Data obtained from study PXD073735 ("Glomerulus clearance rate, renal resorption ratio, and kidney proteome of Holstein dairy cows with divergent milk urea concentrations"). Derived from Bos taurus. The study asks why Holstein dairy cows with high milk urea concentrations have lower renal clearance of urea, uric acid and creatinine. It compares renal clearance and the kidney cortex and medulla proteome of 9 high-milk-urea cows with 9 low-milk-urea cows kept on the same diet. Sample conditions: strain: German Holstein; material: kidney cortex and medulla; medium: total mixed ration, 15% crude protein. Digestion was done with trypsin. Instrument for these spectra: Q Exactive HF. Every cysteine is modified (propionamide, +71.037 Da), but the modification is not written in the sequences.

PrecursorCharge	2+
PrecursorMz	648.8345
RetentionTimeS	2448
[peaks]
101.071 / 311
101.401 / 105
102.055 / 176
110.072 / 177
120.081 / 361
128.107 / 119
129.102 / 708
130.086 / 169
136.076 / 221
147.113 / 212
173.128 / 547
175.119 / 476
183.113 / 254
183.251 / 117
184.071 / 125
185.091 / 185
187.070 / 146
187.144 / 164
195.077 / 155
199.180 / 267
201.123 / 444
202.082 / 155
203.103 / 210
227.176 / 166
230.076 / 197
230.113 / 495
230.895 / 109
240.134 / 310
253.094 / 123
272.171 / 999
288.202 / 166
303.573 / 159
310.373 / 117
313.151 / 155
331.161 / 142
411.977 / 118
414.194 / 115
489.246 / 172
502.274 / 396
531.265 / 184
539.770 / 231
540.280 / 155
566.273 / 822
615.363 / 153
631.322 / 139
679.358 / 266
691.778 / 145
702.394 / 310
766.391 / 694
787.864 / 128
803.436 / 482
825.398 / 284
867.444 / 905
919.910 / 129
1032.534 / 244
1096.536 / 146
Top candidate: VTTQTSLPM(ox)FR (confidence 99%)
PTMs: oxidation on M9 | Monoisotopic mass: 1295.6544 Da | Precursor error: +0.1 ppm | From protein: Sorting nexin-1 (SNX1, Q05B62) | Residues: 167-177 | Species: Bos taurus | Neutral mass: 1295.654 Da | Residues the ladder does not order: V1-T2, T3-Q4, P8-F10
Peaks accounted for:
175.119  y1
566.273  y4
679.358  y5
766.391  y6
867.444  y7
1096.536  y9
201.123  b2
502.274  y4-64
615.363  y5-64
702.394  y6-64
803.436  y7-64
489.246  y8-18(2+)
539.770  y9-18(2+)
183.113  b2-18
173.128  a2
313.151  internal-TTQ-18
331.161  internal-TTQ
101.071  imm. Q
120.081  imm. F